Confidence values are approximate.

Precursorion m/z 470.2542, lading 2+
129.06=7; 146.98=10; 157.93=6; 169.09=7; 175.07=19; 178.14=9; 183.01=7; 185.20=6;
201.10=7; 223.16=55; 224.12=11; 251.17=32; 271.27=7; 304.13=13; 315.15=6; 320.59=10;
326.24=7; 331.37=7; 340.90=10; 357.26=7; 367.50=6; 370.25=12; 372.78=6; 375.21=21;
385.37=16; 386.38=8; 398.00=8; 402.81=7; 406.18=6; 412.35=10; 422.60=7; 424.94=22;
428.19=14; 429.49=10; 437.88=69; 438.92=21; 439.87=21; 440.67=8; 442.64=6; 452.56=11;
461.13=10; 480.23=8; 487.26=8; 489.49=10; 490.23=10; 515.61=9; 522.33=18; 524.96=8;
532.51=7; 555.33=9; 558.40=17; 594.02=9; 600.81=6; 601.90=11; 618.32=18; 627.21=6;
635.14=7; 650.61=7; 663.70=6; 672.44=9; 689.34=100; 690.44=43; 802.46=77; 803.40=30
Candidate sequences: {"HLAQDISR": "near certain"}
Mods: none
Formula: C39H66N14O13
Calculated mass: 938.4934 Da
Share of listed intensity explained: 45%
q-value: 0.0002
Observed mass: 938.494 Da
Fragment matches: 175.07 [y1], 223.16 [a2], 251.17 [b2], 304.13 [b3-H2O], 357.26 [y3-H2O], 375.21 [y3], 461.13 [precursor-H2O^2], 490.23 [y4], 618.32 [y5], 689.34 [y6], 690.44 [y6 isotope], 802.46 [y7], 803.40 [y7 isotope]

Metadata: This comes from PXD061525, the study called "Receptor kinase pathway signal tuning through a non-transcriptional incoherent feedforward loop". The specimen is from Arabidopsis thaliana. Recorded for this sample: treatment: CLE45 peptide; material: roots; dose: 20 nM; time: 3 h treatment; extract: anti-GFP immunoprecipitate, gel lane 15-250 kDa. Digested with trypsin. Instrument: Orbitrap Fusion. Fragments were measured at unit resolution, so match them within 0.5 m/z.